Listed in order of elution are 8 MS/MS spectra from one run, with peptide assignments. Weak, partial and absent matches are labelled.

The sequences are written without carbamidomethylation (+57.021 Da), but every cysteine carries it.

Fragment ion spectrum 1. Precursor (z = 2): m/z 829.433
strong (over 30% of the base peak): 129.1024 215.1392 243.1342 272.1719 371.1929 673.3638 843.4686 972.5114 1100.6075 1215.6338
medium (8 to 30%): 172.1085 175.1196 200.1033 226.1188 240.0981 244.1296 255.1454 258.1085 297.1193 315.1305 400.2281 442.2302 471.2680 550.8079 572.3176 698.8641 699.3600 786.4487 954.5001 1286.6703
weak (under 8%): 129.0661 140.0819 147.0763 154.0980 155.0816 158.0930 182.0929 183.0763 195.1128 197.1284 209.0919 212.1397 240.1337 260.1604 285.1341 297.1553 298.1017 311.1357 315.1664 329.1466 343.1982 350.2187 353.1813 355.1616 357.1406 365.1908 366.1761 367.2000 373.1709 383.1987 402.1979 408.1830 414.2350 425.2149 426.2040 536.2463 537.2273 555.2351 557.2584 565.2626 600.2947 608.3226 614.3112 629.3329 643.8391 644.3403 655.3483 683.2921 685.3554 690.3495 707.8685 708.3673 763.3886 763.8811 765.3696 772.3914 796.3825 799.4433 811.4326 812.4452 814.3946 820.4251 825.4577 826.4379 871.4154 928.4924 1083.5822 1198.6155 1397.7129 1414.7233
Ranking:
  LEQADKEGITTAQPR picked at isotope +1 - confident
Calculated mass: 1655.8479 Da | Bond coverage: 14 of 14
Explained peaks:
158.09 → y1-NH3
172.11 → QA-CO internal
175.12 → y1
200.10 → QA internal
215.14 → a2
226.12 → QP internal
240.10 → EQ-H2O internal
243.13 → b2
244.13 → DK internal
255.15 → y2-NH3
258.11 → EQ internal
272.17 → y2
297.16 → AQP internal
311.14 → EQA-H2O internal
315.13 → QAD internal
315.17 → ADK internal
329.15 → EQA internal
343.20 → a3
353.18 → b3-H2O
355.16 → DKE-H2O internal
371.19 → b3
373.17 → DKE internal
400.23 → y3
402.20 → TTAQ internal
414.24 → a4
442.23 → b4
471.27 → y4
550.81 → y10++
557.26 → b5
572.32 → y5
608.32 → y11++
643.84 → y12++
644.34 → y12++ 13C
655.35 → y6-H2O
673.36 → y6
685.36 → b6
698.86 → y13-H2O++
699.36 → y13-NH3++
707.87 → y13++
708.37 → y13++ 13C
763.39 → y14-H2O++
763.88 → y14-NH3++
772.39 → y14++
786.45 → y7
796.38 → b7-H2O
814.39 → b7
820.43 → prec-NH3++
825.46 → y8-H2O
826.44 → y8-NH3
843.47 → y8
871.42 → b8
954.50 → y9-H2O
972.51 → y9
1083.58 → y10-NH3
1100.61 → y10
1198.62 → y11-NH3
1215.63 → y11
1286.67 → y12
1397.71 → y13-NH3
1414.72 → y13

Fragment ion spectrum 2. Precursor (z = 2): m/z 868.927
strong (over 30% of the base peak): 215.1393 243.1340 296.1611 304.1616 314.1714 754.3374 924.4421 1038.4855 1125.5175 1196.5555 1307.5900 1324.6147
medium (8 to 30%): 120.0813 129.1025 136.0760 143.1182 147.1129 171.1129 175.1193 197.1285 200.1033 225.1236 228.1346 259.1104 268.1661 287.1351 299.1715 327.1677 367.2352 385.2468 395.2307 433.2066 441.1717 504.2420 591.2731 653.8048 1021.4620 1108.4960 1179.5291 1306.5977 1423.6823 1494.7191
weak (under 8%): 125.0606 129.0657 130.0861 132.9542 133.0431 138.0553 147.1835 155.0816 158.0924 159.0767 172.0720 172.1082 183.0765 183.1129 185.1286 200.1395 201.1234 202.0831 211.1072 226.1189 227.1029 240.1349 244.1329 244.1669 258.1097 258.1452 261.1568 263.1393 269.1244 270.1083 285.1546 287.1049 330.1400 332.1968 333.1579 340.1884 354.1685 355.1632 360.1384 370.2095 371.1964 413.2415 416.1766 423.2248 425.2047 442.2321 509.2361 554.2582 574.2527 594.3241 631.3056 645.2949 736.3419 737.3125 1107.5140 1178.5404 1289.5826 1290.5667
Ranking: no confident match

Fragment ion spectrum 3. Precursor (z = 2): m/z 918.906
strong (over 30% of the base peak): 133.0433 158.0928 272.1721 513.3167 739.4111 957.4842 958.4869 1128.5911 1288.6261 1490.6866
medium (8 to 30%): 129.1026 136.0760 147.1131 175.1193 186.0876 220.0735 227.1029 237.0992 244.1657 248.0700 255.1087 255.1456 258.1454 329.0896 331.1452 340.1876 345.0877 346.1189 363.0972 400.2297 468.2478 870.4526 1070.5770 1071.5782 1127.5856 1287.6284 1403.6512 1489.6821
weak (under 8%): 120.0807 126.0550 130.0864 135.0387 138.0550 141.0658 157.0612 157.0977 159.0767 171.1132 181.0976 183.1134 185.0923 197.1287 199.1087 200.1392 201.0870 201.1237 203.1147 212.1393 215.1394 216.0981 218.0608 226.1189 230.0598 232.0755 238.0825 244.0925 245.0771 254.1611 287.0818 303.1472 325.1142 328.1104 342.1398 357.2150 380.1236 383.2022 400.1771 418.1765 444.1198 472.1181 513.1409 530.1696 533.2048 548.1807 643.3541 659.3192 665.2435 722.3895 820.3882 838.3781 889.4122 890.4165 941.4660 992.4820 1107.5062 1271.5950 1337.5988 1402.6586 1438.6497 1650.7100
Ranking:
  NACSDCGISMPELQPR picked at isotope +2 - confident
Calculated mass: 1833.7808 Da | Bond coverage: 13 of 15
Explained peaks:
133.04 → imm C(cam)
158.09 → a2
171.11 → GI internal
175.12 → y1
183.11 → IS-H2O internal
186.09 → b2
199.11 → PE-CO internal
201.12 → IS internal
218.06 → CG internal
220.07 → CS-CO internal
226.12 → QP internal
227.10 → PE internal
230.06 → CS-H2O internal
232.08 → AC internal
248.07 → CS internal
254.16 → y2-H2O
255.15 → y2-NH3
258.15 → GIS internal
272.17 → y2
328.11 → b3-H2O
329.09 → b3-NH3
331.15 → CGI internal
340.19 → PEL internal
345.09 → CSD-H2O internal
346.12 → b3
363.10 → CSD internal
383.20 → y3-NH3
400.23 → y3
418.18 → CGIS internal
468.25 → PELQ internal
513.32 → y4
530.17 → b5-H2O
548.18 → b5
722.39 → y6-NH3
739.41 → y6
870.45 → y7
957.48 → y8
958.49 → y8 13C
1070.58 → y9
1071.58 → y9 13C
1127.59 → y10
1128.59 → y10 13C
1287.63 → y11
1288.63 → y11 13C
1402.66 → y12
1403.65 → y12 13C
1489.68 → y13
1490.69 → y13 13C

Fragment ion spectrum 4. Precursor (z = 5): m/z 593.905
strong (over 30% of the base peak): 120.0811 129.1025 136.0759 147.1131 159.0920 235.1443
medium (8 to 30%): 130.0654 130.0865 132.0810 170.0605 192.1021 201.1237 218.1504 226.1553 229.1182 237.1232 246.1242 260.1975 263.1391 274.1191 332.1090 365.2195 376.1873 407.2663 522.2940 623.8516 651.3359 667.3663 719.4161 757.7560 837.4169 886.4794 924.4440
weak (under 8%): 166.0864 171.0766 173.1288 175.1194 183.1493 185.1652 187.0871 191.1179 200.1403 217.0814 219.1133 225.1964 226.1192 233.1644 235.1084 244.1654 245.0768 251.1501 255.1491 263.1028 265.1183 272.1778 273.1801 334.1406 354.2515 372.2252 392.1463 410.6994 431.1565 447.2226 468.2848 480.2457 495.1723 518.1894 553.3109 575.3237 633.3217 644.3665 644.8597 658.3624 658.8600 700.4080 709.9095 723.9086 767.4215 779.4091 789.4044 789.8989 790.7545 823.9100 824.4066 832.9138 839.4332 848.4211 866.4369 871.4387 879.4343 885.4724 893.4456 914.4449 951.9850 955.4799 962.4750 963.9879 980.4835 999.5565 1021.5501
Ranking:
  VYTDDPKKNPEARPIDSISWEDFIK picked at isotope +2 - confident
Calculated mass: 2962.4713 Da | Bond coverage: 12 of 24
Explained peaks:
120.08 → imm F
129.10 → y1-H2O
130.09 → y1-NH3
136.08 → imm Y
147.11 → y1
159.09 → imm W
173.13 → SI-CO internal
201.12 → SI internal
217.08 → TD internal
226.16 → PK internal
229.12 → ID internal
235.11 → DF-CO internal
235.14 → a2
237.12 → YT-CO internal
245.08 → ED internal
246.12 → SW-CO internal
260.20 → y2
263.10 → DF internal
263.14 → b2
265.12 → YT internal
274.12 → SW internal
332.11 → TDD internal
354.25 → PKK internal
376.19 → DFI internal
392.15 → EDF internal
407.27 → y3
410.70 → y6-NH3++
431.16 → WED internal
495.17 → YTDD internal
518.19 → SWED internal
522.29 → y4
633.32 → y5-H2O
651.34 → y5
790.75 → y20+++
837.42 → y6
924.44 → y7
951.99 → y16++
955.48 → y24+++
963.99 → b17++

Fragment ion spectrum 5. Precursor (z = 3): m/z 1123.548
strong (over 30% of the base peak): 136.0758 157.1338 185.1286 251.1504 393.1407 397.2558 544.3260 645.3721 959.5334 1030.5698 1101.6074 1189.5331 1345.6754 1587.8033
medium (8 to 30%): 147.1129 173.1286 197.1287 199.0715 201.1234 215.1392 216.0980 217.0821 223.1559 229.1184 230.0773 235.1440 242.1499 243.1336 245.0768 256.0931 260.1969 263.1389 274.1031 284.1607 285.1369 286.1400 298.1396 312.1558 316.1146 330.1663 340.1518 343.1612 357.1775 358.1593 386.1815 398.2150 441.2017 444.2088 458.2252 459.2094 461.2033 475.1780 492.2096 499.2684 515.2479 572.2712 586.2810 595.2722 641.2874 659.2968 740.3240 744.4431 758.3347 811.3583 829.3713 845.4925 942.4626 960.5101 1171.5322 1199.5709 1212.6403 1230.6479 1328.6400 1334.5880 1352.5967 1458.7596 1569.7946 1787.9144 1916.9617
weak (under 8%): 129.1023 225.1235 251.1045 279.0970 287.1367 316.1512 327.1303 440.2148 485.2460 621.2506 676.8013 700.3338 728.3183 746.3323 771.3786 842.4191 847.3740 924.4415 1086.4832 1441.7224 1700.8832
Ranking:
  ALGDTGGSSTINDYVESIEIDEAANTVTFHLK picked at isotope +1 - confident
Calculated mass: 3366.6103 Da | Bond coverage: 28 of 31
Explained peaks:
129.10 → y1-H2O
136.08 → imm Y
147.11 → y1
157.13 → a2
173.13 → SI-CO internal
185.13 → b2
197.13 → TI-H2O internal
199.07 → DT-H2O internal
201.12 → SI internal
215.14 → TI internal
216.10 → NT internal
217.08 → DT internal
223.16 → HL-CO internal
225.12 → IE-H2O internal
229.12 → VE internal
230.08 → ND internal
235.14 → YV-CO internal
242.15 → b3
243.13 → IE internal
245.08 → DE internal
251.10 → DY-CO internal
251.15 → HL internal
256.09 → GDT-H2O internal
260.20 → y2
263.14 → YV internal
274.10 → GDT internal
279.10 → DY internal
285.14 → FH internal
286.14 → LGD internal
287.14 → ANT internal
298.14 → VES-H2O internal
312.16 → ESI-H2O internal
316.11 → DEA internal
316.15 → VES internal
330.17 → ESI internal
340.15 → EID-H2O internal
343.16 → IND internal
357.18 → b4
358.16 → EID internal
386.18 → TFH internal
393.14 → NDY internal
397.26 → y3
440.21 → b5-H2O
444.21 → TIND internal
458.23 → b5
459.21 → ESIE internal
492.21 → NDYV internal
499.27 → TFHL internal
515.25 → b6
544.33 → y4
572.27 → b7
641.29 → b8-H2O
645.37 → y5
659.30 → b8
728.32 → b9-H2O
744.44 → y6
746.33 → b9
829.37 → b10-H2O
845.49 → y7
847.37 → b10
959.53 → y8
1030.57 → y9
1101.61 → y10
1171.53 → b13-H2O
1189.53 → b13
1212.64 → y11-H2O
1230.65 → y11
1328.64 → y12-NH3
1334.59 → b14-H2O
1345.68 → y12
1352.60 → b14
1441.72 → y13-NH3
1458.76 → y13
1569.79 → y14-H2O
1587.80 → y14
1700.88 → y15
1787.91 → y16
1916.96 → y17

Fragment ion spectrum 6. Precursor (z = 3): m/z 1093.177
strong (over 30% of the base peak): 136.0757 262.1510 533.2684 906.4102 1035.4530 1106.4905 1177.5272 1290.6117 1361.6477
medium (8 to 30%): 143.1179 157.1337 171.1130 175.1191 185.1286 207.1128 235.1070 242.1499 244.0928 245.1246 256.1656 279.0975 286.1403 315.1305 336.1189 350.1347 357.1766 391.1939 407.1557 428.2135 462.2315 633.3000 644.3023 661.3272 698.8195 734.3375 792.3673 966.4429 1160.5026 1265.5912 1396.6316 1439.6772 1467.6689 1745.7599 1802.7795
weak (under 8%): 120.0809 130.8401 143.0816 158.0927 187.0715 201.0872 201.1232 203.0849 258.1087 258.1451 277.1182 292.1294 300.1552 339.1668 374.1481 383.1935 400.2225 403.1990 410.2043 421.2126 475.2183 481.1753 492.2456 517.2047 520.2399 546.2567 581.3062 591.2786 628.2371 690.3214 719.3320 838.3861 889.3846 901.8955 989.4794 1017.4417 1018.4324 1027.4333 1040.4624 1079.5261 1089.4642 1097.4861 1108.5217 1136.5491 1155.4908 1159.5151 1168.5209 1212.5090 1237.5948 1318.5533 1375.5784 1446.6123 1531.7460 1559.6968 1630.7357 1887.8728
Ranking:
  ADLGAYQNRFEMAYDGIAIAAENMQAAESR picked at isotope +1 - confident
Calculated mass: 3275.4976 Da | Bond coverage: 27 of 29
Explained peaks:
120.08 → imm F
136.08 → imm Y
143.08 → AA internal
143.12 → LG-CO internal
157.13 → IA-CO internal
158.09 → y1-NH3
171.11 → LG internal
175.12 → y1
185.13 → IA internal
187.07 → b2
201.09 → AE internal
203.08 → MA internal
207.11 → AY-CO internal
235.11 → AY internal
242.15 → LGA internal
244.09 → EN internal
245.12 → y2-NH3
256.17 → AIA internal
262.15 → y2
277.12 → FE internal
279.10 → YD internal
286.14 → DLG internal
292.13 → YQ internal
300.16 → b3
315.13 → AEN internal
336.12 → YDG internal
339.17 → b4-H2O
350.13 → AYD internal
357.18 → b4
374.15 → NMQ internal
391.19 → y3
400.22 → a5
407.16 → AYDG internal
410.20 → b5-H2O
428.21 → b5
462.23 → y4
481.18 → MAYD internal
533.27 → y5
591.28 → b6
633.30 → b11++
644.30 → y6-NH3
661.33 → y6
698.82 → b12++
719.33 → b7
734.34 → b13++
792.37 → y7
889.38 → y8-NH3
901.90 → b16++
906.41 → y8
989.48 → b9
1017.44 → y9-H2O
1018.43 → y9-NH3
1035.45 → y9
1089.46 → y10-NH3
1106.49 → y10
1136.55 → b10
1159.52 → y11-H2O
1160.50 → y11-NH3
1177.53 → y11
1237.59 → a11
1265.59 → b11
1290.61 → y12
1361.65 → y13
1396.63 → b12
1439.68 → a13
1467.67 → b13
1531.75 → y15
1630.74 → b14
1745.76 → b15
1802.78 → b16

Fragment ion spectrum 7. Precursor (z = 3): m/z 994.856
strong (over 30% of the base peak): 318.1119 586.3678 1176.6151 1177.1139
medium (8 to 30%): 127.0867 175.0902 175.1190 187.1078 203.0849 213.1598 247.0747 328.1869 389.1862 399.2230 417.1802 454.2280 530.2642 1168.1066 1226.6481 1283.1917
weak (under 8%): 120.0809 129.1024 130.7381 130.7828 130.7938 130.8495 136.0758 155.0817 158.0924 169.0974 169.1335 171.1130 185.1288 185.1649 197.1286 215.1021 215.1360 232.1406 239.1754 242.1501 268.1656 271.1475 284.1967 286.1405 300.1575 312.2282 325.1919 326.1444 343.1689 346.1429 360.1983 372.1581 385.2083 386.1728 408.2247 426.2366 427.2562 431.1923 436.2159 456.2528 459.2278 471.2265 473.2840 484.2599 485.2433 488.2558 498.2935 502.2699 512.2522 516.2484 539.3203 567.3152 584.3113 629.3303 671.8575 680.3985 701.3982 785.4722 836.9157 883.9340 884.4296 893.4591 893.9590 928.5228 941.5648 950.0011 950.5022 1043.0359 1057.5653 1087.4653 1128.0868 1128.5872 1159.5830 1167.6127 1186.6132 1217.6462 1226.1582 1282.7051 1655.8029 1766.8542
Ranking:
  AMDVLVPGLGEIIGGSEREENLDILQGR picked at isotope +2 - confident
Calculated mass: 2979.5335 Da | Bond coverage: 20 of 27
Explained peaks:
127.09 → PG-CO internal
155.08 → PG internal
158.09 → y1-NH3
169.13 → VP-CO internal
171.11 → GL internal
175.09 → a2
175.12 → y1
185.16 → VL-CO internal
187.11 → DV-CO internal
197.13 → VP internal
203.08 → b2
213.16 → VL internal
215.10 → DV internal
232.14 → y2
242.15 → LQ internal
247.07 → MD internal
268.17 → PGL internal
284.20 → IIG internal
300.16 → LGE internal
312.23 → VLV internal
318.11 → b3
328.19 → DVL internal
343.17 → y3-NH3
346.14 → MDV internal
360.20 → y3
389.19 → a4
417.18 → b4
427.26 → DVLV internal
454.23 → PGLGE internal
456.25 → y4-NH3
459.23 → MDVL internal
473.28 → y4
502.27 → a5
512.25 → b5-H2O
530.26 → b5
567.32 → PGLGEI internal
586.37 → y5
629.33 → b6
671.86 → y11++
701.40 → y6
836.92 → y15++
893.46 → y16++
893.96 → y16++ 13C
928.52 → y8
950.00 → y17++
950.50 → y17++ 13C
1043.04 → y19++
1057.57 → y9
1128.09 → y21++
1128.59 → y21++ 13C
1167.61 → y22-H2O++
1168.11 → y22-NH3++
1176.62 → y22++
1177.11 → y22++ 13C
1186.61 → y10
1655.80 → y15-NH3

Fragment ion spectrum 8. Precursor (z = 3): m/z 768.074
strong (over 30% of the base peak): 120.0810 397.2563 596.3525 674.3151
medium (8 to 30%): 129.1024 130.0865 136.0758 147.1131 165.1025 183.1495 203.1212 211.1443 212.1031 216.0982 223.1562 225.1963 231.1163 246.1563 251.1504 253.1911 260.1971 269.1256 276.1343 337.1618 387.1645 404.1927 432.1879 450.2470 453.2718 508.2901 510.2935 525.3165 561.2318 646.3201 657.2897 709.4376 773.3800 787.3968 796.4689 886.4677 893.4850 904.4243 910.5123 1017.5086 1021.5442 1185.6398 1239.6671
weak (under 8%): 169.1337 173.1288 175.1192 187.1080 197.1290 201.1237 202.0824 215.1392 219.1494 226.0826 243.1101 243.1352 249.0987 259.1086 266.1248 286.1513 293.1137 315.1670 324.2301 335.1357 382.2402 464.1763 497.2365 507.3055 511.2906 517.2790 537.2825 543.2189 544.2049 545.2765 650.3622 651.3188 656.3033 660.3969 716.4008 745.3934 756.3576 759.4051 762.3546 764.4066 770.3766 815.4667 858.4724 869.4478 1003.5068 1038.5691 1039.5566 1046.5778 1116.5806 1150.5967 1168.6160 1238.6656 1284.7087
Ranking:
  LPNGYELVMVFQNSIAQHLK picked at isotope +1 - confident
Calculated mass: 2300.1987 Da | Bond coverage: 16 of 19
Explained peaks:
120.08 → imm F
129.10 → y1-H2O
130.09 → y1-NH3
136.08 → imm Y
147.11 → y1
173.13 → SI-CO internal
183.15 → a2
201.12 → SI internal
202.08 → NS internal
203.12 → VM-CO internal
211.14 → b2
212.10 → PN internal
215.14 → EL-CO internal
223.16 → HL-CO internal
231.12 → VM internal
243.11 → QN internal
243.14 → EL internal
251.15 → HL internal
260.20 → y2
266.12 → QH internal
269.13 → PNG internal
276.13 → FQ internal
293.11 → YE internal
315.17 → NSI internal
335.14 → NGY internal
337.16 → AQH internal
397.26 → y3
432.19 → PNGY internal
450.25 → IAQH internal
464.18 → NGYE internal
507.31 → y4-H2O
508.29 → y4-NH3
517.28 → a5
525.32 → y4
545.28 → b5
561.23 → PNGYE internal
596.35 → y5
646.32 → a6
656.30 → b6-H2O
657.29 → b6-NH3
674.32 → b6
709.44 → y6
759.41 → a7
770.38 → b7-NH3
787.40 → b7
796.47 → y7
858.47 → a8
869.45 → b8-NH3
886.47 → b8
893.49 → y8-NH3
910.51 → y8
1017.51 → b9
1021.54 → y9-NH3
1038.57 → y9
1116.58 → b10
1168.62 → y10-NH3
1185.64 → y10
1284.71 → y11

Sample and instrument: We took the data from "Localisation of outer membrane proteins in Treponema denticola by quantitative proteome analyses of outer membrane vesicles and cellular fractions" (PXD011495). The sample was obtained from Treponema denticola ATCC 35405. Conditions of this sample: strain: ATCC 35405. Protein cleavage by trypsin. Fragmentation was carried out by HCD, with Q Exactive as the instrument.